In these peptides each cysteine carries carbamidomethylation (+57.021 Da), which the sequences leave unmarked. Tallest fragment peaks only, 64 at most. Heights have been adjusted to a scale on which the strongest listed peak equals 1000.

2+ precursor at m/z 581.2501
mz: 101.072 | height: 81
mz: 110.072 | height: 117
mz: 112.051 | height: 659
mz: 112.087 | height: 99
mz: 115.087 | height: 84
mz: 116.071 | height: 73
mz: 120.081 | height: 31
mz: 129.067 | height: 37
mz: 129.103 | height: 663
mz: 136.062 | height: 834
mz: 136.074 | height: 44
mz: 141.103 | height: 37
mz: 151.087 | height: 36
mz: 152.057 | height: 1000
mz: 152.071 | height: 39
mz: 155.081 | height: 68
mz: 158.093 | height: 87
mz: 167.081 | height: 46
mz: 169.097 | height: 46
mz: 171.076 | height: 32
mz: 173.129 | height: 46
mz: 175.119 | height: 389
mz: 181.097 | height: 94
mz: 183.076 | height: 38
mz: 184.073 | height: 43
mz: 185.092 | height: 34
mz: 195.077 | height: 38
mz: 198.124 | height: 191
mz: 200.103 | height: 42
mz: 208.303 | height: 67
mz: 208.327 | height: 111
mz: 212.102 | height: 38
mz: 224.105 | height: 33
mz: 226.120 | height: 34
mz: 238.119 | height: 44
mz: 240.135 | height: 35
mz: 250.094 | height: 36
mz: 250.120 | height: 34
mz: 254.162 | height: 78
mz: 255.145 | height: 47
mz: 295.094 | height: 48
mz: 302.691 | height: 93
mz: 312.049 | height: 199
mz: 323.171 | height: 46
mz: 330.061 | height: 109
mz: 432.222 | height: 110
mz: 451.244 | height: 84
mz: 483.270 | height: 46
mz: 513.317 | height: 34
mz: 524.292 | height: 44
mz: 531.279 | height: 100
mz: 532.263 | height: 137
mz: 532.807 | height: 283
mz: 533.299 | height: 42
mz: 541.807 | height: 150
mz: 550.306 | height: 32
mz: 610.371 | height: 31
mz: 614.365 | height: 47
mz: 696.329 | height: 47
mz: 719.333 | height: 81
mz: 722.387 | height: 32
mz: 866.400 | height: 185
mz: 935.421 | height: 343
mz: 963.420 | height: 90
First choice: KS(+79.97)FGTEGAER
Confidence: 99%
Could also be: none close
Precursor error: -0.6 ppm
Explained intensity: 21%
Backbone bonds with an ion: 4 of 9
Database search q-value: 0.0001
Residues whose order the peaks leave open: K1-S2, G4-E6, G7-E9
Peaks accounted for: 175.12 [y1] | 432.22 [y4] | 719.33 [y7] | 866.40 [y8] | 158.09 [y1-NH3] | 935.42 [y9-H3PO4] | 198.12 [b2-H3PO4] | 532.26 [p-H3PO4++] | 112.09 [Imm-R-NH3] | 120.08 [Imm-F]

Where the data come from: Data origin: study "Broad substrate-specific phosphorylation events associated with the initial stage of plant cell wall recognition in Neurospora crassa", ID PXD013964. Material from Neurospora crassa was analysed. The sample: strain: FGSC 2489; genotype: wild type; medium: Vogel's salts, pre-grown on 2% sucrose; treatment: D-xylose; dose: 2 mM; time: 2 minute; extract: IMAC phosphopeptide enrichment. Digestion was done with trypsin. Which instrument? Q Exactive.